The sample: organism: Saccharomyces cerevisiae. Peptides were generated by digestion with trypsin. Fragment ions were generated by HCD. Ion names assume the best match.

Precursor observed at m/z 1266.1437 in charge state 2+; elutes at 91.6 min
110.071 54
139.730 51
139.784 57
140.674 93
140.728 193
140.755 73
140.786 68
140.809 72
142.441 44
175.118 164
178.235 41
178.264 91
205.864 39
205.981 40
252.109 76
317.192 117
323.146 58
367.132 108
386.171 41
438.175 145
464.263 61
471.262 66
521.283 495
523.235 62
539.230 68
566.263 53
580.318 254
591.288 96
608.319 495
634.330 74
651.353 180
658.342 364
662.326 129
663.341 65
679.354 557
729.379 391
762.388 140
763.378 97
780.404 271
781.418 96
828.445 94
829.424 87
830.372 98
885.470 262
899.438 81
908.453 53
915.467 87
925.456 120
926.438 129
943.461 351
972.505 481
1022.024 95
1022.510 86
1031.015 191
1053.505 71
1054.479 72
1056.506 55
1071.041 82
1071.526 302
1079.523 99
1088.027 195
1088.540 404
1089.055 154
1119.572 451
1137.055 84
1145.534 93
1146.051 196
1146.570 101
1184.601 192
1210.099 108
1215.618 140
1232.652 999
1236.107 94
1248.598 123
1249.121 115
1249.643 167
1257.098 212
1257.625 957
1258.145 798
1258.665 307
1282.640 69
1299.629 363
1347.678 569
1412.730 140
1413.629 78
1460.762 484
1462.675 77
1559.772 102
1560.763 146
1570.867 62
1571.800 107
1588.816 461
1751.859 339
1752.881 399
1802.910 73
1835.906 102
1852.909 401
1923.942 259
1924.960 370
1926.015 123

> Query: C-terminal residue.
R, that is, arginine.

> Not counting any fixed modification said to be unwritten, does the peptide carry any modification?
No modification to report.

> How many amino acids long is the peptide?
It contains 23 residues.

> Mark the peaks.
[(175.12, "y1 +R"), (317.19, "y3 +AA"), (464.26, "y4 +F"), (521.28, "y5 +G"), (658.34, "y6 +H"), (729.38, "y7 +A"), (828.45, "y8 +V"), (885.47, "y9 +G"), (972.51, "y10 +S"), (1119.57, "y11 +F"), (1232.65, "y12 +L"), (1347.68, "y13 +D"), (1460.76, "y14 +L"), (1588.82, "y15 +Q"), (1751.86, "y16 +Y"), (1852.91, "y17 +T"), (1923.94, "y18 +A"), (1031.02, "y19^2+ +H"), (1088.03, "y20^2+ +N"), (1145.53, "y21^2+ +D"), (471.26, "b4"), (608.32, "b5 +H"), (679.35, "b6 +A"), (780.40, "b7 +T"), (943.46, "b8 +Y"), (1071.53, "b9 +Q"), (1184.60, "b10 +L"), (1299.63, "b11 +D"), (1412.73, "b12 +L"), (1559.77, "b13 +F"), (1802.91, "b16 +SGV"), (1215.62, "y12-NH3"), (1571.80, "y15-NH3"), (1835.91, "y17-NH3"), (1022.02, "y19-H2O^2+"), (1022.51, "y19-NH3^2+"), (1079.52, "y20-NH3^2+"), (1137.06, "y21-NH3^2+"), (591.29, "b5-NH3"), (662.33, "b6-NH3"), (762.39, "b7-H2O"), (763.38, "b7-NH3"), (925.46, "b8-H2O"), (926.44, "b8-NH3"), (1053.51, "b9-H2O"), (1054.48, "b9-NH3"), (580.32, "a5"), (651.35, "a6"), (915.47, "a8"), (1257.63, "p-NH3^2+"), (252.11, "internal-NH"), (323.15, "internal-NHA"), (367.13, "internal-DNH"), (438.18, "internal-DNHA"), (110.07, "imm H"), (1560.76, "b13 isotope"), (1924.96, "y18 isotope")]

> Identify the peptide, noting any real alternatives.
LKDNHATYQLDLFSGVAHGFAAR (99%)

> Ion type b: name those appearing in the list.
b4, b5, b6, b7, b8, b9, b10, b11, b12, b13 and b16.